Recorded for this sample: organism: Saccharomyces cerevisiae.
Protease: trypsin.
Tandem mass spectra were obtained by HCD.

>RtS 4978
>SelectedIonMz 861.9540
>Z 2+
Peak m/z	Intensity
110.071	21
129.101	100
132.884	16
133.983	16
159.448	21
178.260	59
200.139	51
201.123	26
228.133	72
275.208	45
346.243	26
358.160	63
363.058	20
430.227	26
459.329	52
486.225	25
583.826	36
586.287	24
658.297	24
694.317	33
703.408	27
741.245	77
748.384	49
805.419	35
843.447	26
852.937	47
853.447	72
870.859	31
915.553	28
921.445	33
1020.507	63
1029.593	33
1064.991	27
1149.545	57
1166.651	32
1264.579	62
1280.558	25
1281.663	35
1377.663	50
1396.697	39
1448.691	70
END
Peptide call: LNVDDHNLVEDLAKK, 99%
Mods: none | Chemical formula: C74H123N21O26 | Calculated monoisotopic mass: 1721.8948 Da | Precursor error: -0.8 ppm | Cleavages seen: 13 of 14 | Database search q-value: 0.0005 | Stretches of unproven order: none
Explained peaks:
imm(H)	110.07
y1-H2O	129.10
a2	200.14
b2	228.13
y2	275.21
y3	346.24
int. EDL	358.16
y4	459.33
y10^2+	583.83
b6	694.32
y6	703.41
y13^2+	748.38
y14^2+	805.42
precursor-H2O^2+	852.94
precursor-NH3^2+	853.45
y8	915.55
b8	921.45
b9	1020.51
y9	1029.59
b10	1149.55
y10	1166.65
b11	1264.58
y11	1281.66
b12	1377.66
y12	1396.70
b13	1448.69